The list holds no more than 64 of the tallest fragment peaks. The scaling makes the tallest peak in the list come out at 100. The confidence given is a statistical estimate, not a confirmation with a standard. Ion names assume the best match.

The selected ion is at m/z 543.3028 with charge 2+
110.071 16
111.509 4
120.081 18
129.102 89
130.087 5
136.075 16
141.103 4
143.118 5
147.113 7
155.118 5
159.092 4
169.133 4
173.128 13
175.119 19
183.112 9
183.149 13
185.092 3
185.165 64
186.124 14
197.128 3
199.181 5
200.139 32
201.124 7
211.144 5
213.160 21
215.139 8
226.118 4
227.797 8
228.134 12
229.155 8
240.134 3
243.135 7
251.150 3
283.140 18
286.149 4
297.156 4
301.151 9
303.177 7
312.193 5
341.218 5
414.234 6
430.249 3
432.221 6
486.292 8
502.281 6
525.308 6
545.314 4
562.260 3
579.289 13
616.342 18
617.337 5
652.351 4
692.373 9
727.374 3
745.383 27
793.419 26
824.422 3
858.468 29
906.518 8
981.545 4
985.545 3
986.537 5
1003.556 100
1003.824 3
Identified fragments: 175.12 is y1 | 200.14 is a2 | 228.13 is b2 | 286.15 is y2-NH3 | 303.18 is y2 | 341.22 is b3 | 432.22 is y3 | 616.34 is y5 | 727.37 is y6-H2O | 745.38 is y6 | 858.47 is y7
Leading candidate: NLLEALEQR
Est. probability: 99%
Also possible: none
Modifications: none; Monoisotopic mass: 1084.5877 Da; Error: +3.1 ppm; Bonds covered: 6 of 8; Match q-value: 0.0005; Neutral mass: 1084.591 Da; Residues whose order the peaks leave open: N1-L2, A5-L6

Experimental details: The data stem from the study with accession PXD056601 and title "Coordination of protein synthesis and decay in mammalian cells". The material is from Mus musculus. Protease used: trypsin. Note that the data were acquired on Orbitrap Exploris 480 with HCD fragmentation.